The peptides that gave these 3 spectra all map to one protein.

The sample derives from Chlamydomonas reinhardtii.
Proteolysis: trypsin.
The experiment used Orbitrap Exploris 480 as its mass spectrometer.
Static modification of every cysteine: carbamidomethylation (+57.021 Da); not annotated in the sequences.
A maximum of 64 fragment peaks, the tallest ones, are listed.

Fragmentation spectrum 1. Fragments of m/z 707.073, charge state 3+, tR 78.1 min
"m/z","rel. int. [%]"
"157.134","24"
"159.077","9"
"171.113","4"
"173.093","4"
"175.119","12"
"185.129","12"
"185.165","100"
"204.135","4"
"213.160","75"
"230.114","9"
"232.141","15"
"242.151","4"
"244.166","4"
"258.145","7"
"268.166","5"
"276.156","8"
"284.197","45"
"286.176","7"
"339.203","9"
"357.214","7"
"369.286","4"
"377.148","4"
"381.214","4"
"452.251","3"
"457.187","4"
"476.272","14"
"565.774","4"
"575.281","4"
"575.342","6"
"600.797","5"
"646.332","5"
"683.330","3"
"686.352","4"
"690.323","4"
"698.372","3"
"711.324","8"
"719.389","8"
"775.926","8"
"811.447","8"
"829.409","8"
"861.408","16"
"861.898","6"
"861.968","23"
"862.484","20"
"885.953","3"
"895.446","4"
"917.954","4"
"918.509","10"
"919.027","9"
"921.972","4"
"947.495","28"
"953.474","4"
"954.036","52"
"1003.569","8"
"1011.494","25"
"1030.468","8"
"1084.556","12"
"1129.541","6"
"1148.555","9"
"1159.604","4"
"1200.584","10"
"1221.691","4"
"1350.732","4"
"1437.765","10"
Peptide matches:
1) IVAITALSEKKGGFEVSIEK 0.99
Labelled peaks: 185.165 a2 | 213.160 b2 | 954.036 y18²⁺ | 284.197 b3 | 947.495 y9-H2O | 157.134 internal-AI-CO | 861.968 y16²⁺ | 476.272 y4 | 185.129 internal-AI | 918.509 y17²⁺ | 1437.765 y13 | 811.447 y15²⁺ | 1003.569 y19²⁺ | 276.156 y2 | 719.389 y13²⁺ | 775.926 y14²⁺ | 258.145 y2-H2O | 286.176 internal-AIT | 357.214 internal-AITA | 575.342 y5 | 268.166 internal-AIT-H2O | 171.113 internal-VA | 1221.691 y11 | 173.093 internal-TA | 1350.732 y12

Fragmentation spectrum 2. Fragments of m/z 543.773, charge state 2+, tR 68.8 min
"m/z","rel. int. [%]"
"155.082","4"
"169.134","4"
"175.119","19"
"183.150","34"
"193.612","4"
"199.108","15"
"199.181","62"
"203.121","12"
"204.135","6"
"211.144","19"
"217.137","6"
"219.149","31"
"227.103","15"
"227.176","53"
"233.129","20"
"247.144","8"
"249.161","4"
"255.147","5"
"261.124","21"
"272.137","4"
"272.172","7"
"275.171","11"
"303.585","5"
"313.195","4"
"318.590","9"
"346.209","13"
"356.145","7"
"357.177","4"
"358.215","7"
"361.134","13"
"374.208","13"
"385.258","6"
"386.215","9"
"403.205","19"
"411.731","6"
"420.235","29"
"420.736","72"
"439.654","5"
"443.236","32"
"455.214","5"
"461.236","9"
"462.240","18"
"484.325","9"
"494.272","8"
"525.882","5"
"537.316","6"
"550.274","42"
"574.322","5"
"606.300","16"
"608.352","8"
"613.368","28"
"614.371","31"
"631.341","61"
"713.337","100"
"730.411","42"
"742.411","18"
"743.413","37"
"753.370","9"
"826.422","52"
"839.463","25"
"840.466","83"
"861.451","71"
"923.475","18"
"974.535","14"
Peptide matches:
1) YPIYFGGNR 0.99
Labelled peaks: 713.337 y6 | 826.422 y7 | 550.274 y5 | 261.124 b2 | 233.129 a2 | 403.205 y4 | 175.119 y1 | 462.240 y8²⁺ | 923.475 y8 | 374.208 b3 | 272.137 y2-NH3

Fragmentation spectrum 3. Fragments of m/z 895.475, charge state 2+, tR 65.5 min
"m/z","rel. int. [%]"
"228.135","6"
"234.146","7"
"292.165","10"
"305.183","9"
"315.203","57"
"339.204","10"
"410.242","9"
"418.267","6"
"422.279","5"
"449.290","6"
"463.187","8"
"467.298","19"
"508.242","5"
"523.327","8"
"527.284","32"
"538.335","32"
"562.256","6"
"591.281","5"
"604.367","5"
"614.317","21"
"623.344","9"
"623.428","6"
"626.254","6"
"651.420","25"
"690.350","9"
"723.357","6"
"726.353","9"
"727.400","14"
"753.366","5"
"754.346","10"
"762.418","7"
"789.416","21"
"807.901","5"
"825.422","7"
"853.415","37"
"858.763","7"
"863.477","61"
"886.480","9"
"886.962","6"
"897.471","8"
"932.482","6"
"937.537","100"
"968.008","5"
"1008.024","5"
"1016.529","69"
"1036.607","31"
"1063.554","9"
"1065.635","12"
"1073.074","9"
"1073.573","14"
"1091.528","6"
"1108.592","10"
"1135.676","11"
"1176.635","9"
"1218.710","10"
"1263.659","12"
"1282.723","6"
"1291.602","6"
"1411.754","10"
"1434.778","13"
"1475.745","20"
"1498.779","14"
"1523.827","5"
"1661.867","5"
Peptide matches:
1) KYSEM[+15.9949]VVPILSPDPAK 0.99
Labelled peaks: 937.537 y9 | 863.477 parent-CH4SO²⁺ | 315.203 y3 | 853.415 b7 | 527.284 y5 | 1036.607 y10 | 789.416 b7-CH4SO | 614.317 y6 | 1475.745 b13 | 1498.779 y14 | 727.400 y7 | 1263.659 b11 | 1135.676 y11 | 292.165 b2 | 1411.754 y13 | 754.346 b6 | 1218.710 y12-CH4SO | 886.480 parent-H2O²⁺ | 1176.635 b10 | 690.350 b6-CH4SO | 623.344 internal-PILSPD | 726.353 a6 | 1063.554 b9 | 463.187 internal-SEM[+15.9949]V | 825.422 a7 | 886.962 parent-NH3²⁺ | 591.281 b5-CH4SO | 508.242 b4

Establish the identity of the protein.
Cytochrome f (petA, P23577).

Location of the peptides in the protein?
KYSEMVVPILSPDPAK (153-168), YPIYFGGNR (177-185), IVAITALSEKKGGFEVSIEK (210-229).

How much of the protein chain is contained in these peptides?
Of the 317 residues in the protein, the peptides cover 45, or 14%.